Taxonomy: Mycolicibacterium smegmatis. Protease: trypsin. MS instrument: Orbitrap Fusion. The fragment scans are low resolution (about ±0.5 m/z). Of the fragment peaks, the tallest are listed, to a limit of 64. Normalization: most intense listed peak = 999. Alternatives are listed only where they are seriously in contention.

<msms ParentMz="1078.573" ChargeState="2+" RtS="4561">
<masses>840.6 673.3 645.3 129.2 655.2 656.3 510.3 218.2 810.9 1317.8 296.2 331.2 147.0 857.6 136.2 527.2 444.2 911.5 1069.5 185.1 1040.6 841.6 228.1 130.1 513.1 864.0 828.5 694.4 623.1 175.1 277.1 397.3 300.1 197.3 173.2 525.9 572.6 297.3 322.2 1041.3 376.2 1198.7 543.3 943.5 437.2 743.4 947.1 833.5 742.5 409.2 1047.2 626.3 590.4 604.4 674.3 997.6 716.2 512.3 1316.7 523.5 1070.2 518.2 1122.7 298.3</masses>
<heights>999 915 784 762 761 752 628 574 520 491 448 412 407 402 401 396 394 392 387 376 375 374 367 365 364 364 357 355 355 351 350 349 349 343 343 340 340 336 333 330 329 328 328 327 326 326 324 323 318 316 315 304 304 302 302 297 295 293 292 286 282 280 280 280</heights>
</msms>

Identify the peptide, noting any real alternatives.
1. YTGITHPGLFGTAPSPDLLAK | 99%

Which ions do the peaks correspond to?
147.0 -> y1, 218.2 -> y2, 322.2 -> b3, 331.2 -> y3, 444.2 -> y4, 518.2 -> b5-H2O, 655.2 -> b6-H2O, 673.3 -> b6, 674.3 -> b6 isotope, 742.5 -> y15²⁺, 743.4 -> y7, 810.9 -> y16²⁺, 911.5 -> y9, 1070.2 -> p-NH3²⁺, 1316.7 -> b13

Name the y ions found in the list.
y1, y2, y3, y4, y7, y9, y15 and y16.

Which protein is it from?
Formamidase (MSMEI_5190, I7GF71), residues 154 to 174.

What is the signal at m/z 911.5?
m/z 911.5 is identified as y9, representing the last 9 residues (APSPDLLAK), charge 1+.

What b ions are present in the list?
b3, b6 and b13.